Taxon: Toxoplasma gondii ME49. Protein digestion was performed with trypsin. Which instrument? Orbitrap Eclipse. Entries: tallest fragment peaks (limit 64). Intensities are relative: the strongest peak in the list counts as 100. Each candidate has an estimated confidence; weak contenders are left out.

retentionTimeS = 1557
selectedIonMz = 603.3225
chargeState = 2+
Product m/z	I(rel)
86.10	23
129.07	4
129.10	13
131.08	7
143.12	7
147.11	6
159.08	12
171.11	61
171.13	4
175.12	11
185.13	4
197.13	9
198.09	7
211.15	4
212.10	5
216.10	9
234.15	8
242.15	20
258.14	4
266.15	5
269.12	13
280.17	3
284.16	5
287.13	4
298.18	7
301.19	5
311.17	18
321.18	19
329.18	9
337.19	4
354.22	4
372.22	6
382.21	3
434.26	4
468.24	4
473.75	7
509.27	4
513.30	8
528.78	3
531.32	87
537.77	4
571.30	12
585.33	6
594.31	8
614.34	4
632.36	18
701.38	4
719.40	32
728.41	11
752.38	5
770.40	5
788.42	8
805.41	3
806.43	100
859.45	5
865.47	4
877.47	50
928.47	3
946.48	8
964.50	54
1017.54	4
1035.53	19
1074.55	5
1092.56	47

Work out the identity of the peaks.
y1 +K at 147.11; y2 +S at 234.15; y3 +S at 321.18; y4 +L at 434.26; y5 +P at 531.32; y6 +T at 632.36; y7 +S at 719.40; y8 +S at 806.43; y9 +A at 877.47; y10 +S at 964.50; y11 +A at 1035.53; y12 +G at 1092.56; b2 +LG at 171.11; b3 +A at 242.15; b4 +S at 329.18; y1-H2O at 129.10; y5-H2O at 513.30; y7-H2O at 701.38; y8-H2O at 788.42; y9-H2O at 859.45; y10-H2O at 946.48; y10-H2O^2+ at 473.75; y11-H2O^2+ at 509.27; y12-H2O at 1074.55; y12-H2O^2+ at 537.77; b4-H2O at 311.17; b5-H2O at 382.21; a2 at 143.12; a4 at 301.19; prec-H2O^2+ at 594.31; internal GA at 129.07; internal AS-CO at 131.08; internal AS at 159.08; internal GAS-H2O at 198.09; internal PL at 211.15; internal GAS at 216.10; internal PLS-H2O at 280.17; internal GASA at 287.13; internal PLS at 298.18; imm L/I at 86.10

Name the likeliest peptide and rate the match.
LGASASSTPLSSK
P(correct): 0.99

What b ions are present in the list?
b2, b3 and b4.

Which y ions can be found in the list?
y1, y2, y3, y4, y5, y6, y7, y8, y9, y10, y11 and y12.

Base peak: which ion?
The peak at m/z 806.43 comes from y8, that is, the last 8 residues (SSTPLSSK), charge 1+.

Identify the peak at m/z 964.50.
Peak m/z 964.50 -> y10: the last 10 residues (SASSTPLSSK), charge 1+.